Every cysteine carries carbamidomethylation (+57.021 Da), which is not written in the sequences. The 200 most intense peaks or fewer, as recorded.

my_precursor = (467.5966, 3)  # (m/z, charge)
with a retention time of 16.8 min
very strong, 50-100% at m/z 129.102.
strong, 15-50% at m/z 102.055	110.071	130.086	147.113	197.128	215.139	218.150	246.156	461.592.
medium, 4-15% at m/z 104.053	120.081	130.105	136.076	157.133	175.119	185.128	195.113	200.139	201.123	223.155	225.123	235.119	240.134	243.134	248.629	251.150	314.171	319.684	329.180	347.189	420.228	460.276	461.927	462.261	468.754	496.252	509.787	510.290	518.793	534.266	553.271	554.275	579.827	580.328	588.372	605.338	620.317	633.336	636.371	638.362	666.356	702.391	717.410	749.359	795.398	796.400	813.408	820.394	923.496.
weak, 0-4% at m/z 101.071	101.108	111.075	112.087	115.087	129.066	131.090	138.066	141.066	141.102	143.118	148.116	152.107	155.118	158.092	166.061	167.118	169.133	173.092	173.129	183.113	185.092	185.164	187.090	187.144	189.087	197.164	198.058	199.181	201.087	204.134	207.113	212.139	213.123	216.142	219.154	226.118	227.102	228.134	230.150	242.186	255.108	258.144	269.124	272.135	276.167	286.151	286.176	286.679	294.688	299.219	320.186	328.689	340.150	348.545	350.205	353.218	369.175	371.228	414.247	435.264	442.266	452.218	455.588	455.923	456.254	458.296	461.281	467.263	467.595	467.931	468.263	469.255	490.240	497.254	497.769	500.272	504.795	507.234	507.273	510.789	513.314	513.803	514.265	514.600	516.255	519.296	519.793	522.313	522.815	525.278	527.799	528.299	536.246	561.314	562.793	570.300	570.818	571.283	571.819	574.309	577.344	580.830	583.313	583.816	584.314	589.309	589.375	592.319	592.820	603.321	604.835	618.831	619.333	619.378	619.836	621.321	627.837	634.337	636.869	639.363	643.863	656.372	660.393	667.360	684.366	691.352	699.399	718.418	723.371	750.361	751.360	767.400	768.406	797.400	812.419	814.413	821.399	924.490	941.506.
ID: ELDRGIEKLEAK [very strong, 99%]
Mods: none; Calculated monoisotopic mass: 1399.7671 Da; Mass error: +0.6 ppm; Share of listed intensity explained: 63%; Cleavages seen: 11 of 11; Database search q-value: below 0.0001; Source protein: Outer membrane assembly protein (VSAL_I2229, B6EIY8); Position in protein: 685-696; Taxon: Aliivibrio salmonicida; Observed mass: 1399.768 Da; Order not fixed by the main ion series: none
Identified fragments: 101.11 K immonium; 102.06 a(1); 112.09 R-NH3 immonium; 129.10 y(1)-H2O; 130.09 y(1)-NH3; 130.11 y(1)-H2O+i; 131.09 y(1)-NH3+i; 147.11 y(1); 148.12 y(1)+i; 173.09 int EA-CO; 200.14 y(2)-H2O; 201.09 int EA; 201.12 y(2)-NH3; 215.14 a(2); 216.14 a(2)+i; 218.15 y(2); 219.15 y(2)+i; 225.12 b(2)-H2O; 230.15 int EK-CO; 240.13 int EK-H2O; 242.19 int KL; 243.13 b(2); 248.63 b(4)-H2O²⁺; 258.14 int EK; 272.14 int DR; 286.18 y(5)-NH3²⁺; 286.68 y(5)-NH3²⁺+i; 294.69 y(5)²⁺; 314.17 int LEA; 329.18 y(3)-H2O; 340.15 b(3)-H2O; 347.19 y(3); 348.55 y(9)³⁺; 350.21 y(6)-H2O²⁺; 353.22 int IEK-H2O; 371.23 int IEK; 442.27 y(4)-H2O; 456.25 int RGIE; 460.28 y(4); 461.28 y(4)+i; 461.59 p-H2O³⁺; 461.93 p-H2O³⁺+i; 462.26 p-H2O³⁺+2i; 467.60 p³⁺; 467.93 p³⁺+i; 468.26 p³⁺+2i; 496.25 b(4)-H2O; 497.25 b(4)-H2O+i; 500.27 int EKLE; 513.31 y(9)-H2O²⁺; 513.80 y(9)-NH3²⁺; 514.27 b(4); 518.79 b(9)-H2O²⁺; 519.30 b(9)-H2O²⁺+i; 519.79 b(9)-H2O²⁺+2i; 522.31 y(9)²⁺; 522.82 y(9)²⁺+i; 527.80 b(9)²⁺; 528.30 b(9)²⁺+i; 553.27 b(5)-H2O; 554.28 b(5)-H2O+i; 570.82 y(10)-H2O²⁺; 571.28 b(5); 579.83 y(10)²⁺; 580.33 y(10)²⁺+i; 580.83 y(10)²⁺+2i; 583.31 b(10)-H2O²⁺; 583.82 b(10)-H2O²⁺+i; 584.31 b(10)-H2O²⁺+2i; 588.37 y(5); 589.38 y(5)+i; 592.32 b(10)²⁺; 618.83 b(11)-H2O²⁺; 619.33 b(11)-H2O²⁺+i; 619.84 b(11)-H2O²⁺+2i; 627.84 b(11)²⁺; 636.37 y(11)²⁺; 636.87 y(11)²⁺+i; 656.37 a(6); 666.36 b(6)-H2O; 667.36 b(6)-H2O+i; 684.37 b(6); 699.40 y(6)-H2O; 717.41 y(6); 718.42 y(6)+i; 795.40 b(7)-H2O; 796.40 b(7)-H2O+i; 797.40 b(7)-H2O+2i; 813.41 b(7); 814.41 b(7)+i; 923.50 b(8)-H2O; 941.51 b(8)

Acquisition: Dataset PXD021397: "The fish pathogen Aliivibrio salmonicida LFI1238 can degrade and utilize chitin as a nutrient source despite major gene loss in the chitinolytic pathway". Organism(s): Aliivibrio salmonicida LFI1238. Sample conditions: strain: LFI1238; medium: minimal medium with 1% beta-chitin as sole carbon source; time: mid-exponential phase. Digestion protease: trypsin. Mass spectrometer Q Exactive, fragmentation HCD.